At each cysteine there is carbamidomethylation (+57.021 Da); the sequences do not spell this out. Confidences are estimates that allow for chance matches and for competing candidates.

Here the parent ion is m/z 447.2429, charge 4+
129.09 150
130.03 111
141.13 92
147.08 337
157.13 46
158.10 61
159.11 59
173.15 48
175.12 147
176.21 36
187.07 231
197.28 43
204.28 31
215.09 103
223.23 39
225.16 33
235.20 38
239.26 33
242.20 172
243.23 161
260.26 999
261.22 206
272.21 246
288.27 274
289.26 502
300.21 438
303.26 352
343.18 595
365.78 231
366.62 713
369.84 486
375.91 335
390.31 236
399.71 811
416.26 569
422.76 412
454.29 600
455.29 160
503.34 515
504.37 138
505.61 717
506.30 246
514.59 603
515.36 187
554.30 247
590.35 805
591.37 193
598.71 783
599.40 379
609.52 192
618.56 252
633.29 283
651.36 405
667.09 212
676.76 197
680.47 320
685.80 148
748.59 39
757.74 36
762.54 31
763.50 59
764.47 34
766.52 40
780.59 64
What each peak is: y1 at 175.12; y2 at 303.26; y3 at 416.26; y4 at 503.34; y5 at 590.35; y11²⁺ at 618.56; y12²⁺ at 667.09; b4 at 454.29; b10³⁺ at 375.91; b11²⁺ at 598.71; b11³⁺ at 399.71; b13²⁺ at 685.80; y1-H2O at 157.13; y1-NH3 at 158.10; y11-H2O²⁺ at 609.52; b10-H2O²⁺ at 554.30; a1 at 129.09; b4+i at 455.29; y4+i at 504.37; y5+i at 591.37
Candidate peptides:
1) RPAQ[+0.9840]PHRPSPASSLQR, 65%
2) R[+0.9840]PAQPHRPSPASSLQR, 30%
These differ only in where the modification sits.
Taxon: Homo sapiens

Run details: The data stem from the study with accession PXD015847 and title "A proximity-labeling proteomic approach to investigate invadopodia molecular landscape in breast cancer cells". Taxon: Homo sapiens. Recorded for this sample: strain: MDA-MB-231; material: cells; extract: avidin pulldown of biotinylated proteins. Protease used: trypsin. The measurements were made on LTQ Orbitrap Velos. Fragment masses are of low resolution, good to about 0.5 m/z.